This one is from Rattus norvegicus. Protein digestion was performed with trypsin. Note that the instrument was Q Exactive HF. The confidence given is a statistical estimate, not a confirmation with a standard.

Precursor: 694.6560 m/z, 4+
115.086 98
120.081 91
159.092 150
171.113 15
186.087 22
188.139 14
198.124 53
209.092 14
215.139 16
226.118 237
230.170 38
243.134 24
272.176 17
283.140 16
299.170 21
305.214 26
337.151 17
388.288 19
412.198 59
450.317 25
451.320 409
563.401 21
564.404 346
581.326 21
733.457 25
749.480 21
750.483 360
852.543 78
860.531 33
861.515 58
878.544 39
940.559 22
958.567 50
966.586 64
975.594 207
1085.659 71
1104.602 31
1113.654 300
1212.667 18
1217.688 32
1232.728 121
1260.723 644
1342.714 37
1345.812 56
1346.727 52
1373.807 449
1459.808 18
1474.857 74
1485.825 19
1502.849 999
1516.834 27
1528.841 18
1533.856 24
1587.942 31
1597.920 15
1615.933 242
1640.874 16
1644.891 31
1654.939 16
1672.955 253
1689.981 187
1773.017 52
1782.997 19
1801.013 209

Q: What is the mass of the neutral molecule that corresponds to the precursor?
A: The calculation (m/z − 1.00728) × 4 returns 2774.595 Da.

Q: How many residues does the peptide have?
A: Residues: 15.

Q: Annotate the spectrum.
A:
120.081: F immonium
159.092: W immonium
171.113: int LG
186.087: int GQ
198.124: int QP-CO
215.139: int IE-CO
226.118: int QP
243.134: int IE
283.140: int GQP
299.170: int LGQ
305.214: cleaved tag
412.198: int PQW
451.320: y1
564.404: y2
733.457: y3-NH3
750.483: y3
852.543: b2
860.531: y4-H2O
861.515: y4-NH3
878.544: y4
958.567: y5-NH3
966.586: b3
975.594: y5
1085.659: a4
1113.654: b4
1232.728: a5
1260.723: b5
1345.812: a6
1373.807: b6
1474.857: a7
1485.825: b7-NH3
1502.849: b7
1587.942: a8
1597.920: b8-H2O
1615.933: b8
1654.939: b9-H2O
1672.955: b9
1773.017: a10
1782.997: b10-H2O
1801.013: b10

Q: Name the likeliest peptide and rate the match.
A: (tmtpro)-K(tmtpro)DNFFIELGQPQWLK(tmtpro)
Reliability: very high, 99%

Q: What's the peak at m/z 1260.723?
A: That peak, m/z 1260.723, is b5: the first 5 residues (KDNFF), charge 1+.

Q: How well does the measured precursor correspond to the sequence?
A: The theoretical value, m/z 694.6558, yields a relative error of +0.3 ppm.

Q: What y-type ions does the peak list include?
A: y1, y2, y3, y4 and y5.